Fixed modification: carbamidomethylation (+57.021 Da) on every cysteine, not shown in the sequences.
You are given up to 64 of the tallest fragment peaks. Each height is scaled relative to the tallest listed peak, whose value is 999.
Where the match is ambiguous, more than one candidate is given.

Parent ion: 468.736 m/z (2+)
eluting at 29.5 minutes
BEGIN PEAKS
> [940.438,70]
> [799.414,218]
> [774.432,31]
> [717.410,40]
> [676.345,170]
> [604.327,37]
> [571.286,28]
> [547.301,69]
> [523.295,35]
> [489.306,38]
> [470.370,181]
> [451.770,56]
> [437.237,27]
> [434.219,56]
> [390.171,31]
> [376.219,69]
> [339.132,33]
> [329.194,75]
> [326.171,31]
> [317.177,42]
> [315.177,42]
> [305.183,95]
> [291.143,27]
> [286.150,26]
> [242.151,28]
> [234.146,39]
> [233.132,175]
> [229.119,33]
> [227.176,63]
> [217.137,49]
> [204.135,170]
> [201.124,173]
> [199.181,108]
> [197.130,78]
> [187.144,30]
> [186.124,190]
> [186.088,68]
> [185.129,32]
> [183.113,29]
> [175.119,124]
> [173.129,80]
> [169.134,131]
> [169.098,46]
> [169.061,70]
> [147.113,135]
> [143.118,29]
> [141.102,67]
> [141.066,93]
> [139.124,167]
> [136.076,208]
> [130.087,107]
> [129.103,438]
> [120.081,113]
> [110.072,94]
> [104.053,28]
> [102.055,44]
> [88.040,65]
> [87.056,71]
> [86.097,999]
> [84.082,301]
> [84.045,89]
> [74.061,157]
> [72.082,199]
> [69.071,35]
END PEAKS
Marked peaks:
  175.119 y1 +R
  434.219 y3 +MQ
  547.301 y4 +I
  676.345 y5 +E
  390.171 b3 +M[+15.9949]IE
  286.150 y2-NH3
  197.130 b2-CH4SO
  326.171 b3-CH4SO
  233.132 a2
  84.045 Imm-E-H2O
  86.097 Imm-L/I
  102.055 Imm-E
  104.053 Imm-M
Potential peptides:
1) M[+15.9949]IEIMQR	very likely
Mods: oxidation on M1 | Molecular formula: C38H69N11O12S2 | Theoretical neutral mass: 935.4569 Da | Intensity explained: 29% | Protein's organism: Candida albicans | Neutral mass: 935.457 Da | Residues whose order the peaks leave open: M1-I2, M5-Q6

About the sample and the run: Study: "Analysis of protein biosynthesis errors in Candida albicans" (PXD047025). The biological source of the sample is Candida albicans. Sample details: strain: T0; genotype: wild type; material: cells; medium: YPD; time: exponential phase (OD 1.0-1.5). Enzymatic digestion was performed using trypsin. Acquired on Q Exactive.